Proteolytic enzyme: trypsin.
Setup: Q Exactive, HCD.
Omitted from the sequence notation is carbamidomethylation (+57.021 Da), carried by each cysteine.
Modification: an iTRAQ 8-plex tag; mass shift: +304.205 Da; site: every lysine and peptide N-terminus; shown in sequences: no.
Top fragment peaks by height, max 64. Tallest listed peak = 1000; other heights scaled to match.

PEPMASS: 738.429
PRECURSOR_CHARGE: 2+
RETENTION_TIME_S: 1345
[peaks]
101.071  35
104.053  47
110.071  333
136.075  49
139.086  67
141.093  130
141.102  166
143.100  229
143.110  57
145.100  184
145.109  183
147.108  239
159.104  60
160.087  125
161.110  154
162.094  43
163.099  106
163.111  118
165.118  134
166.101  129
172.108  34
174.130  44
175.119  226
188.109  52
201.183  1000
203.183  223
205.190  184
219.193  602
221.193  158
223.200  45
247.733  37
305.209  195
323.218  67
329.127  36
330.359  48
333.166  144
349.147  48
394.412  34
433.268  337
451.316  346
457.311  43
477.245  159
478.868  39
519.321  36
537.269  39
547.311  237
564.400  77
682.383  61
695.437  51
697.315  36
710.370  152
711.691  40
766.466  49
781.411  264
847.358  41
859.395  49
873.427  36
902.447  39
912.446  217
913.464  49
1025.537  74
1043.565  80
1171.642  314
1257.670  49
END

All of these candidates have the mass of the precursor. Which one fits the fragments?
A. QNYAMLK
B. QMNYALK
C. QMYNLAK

A, QNYAMLK.

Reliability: very strong
Peak annotations: 101.071 (Imm-Q) | 104.053 (Imm-M) | 136.075 (Imm-Y) | 305.209 (whole tag) | 349.147 (int(NYA)) | 433.268 (b(1)) | 451.316 (y(1)) | 519.321 (a(2)) | 547.311 (b(2)) | 564.400 (y(2)) | 682.383 (a(3)) | 695.437 (y(3)) | 710.370 (b(3)) | 766.466 (y(4)) | 781.411 (b(4)) | 912.446 (b(5)) | 1025.537 (b(6))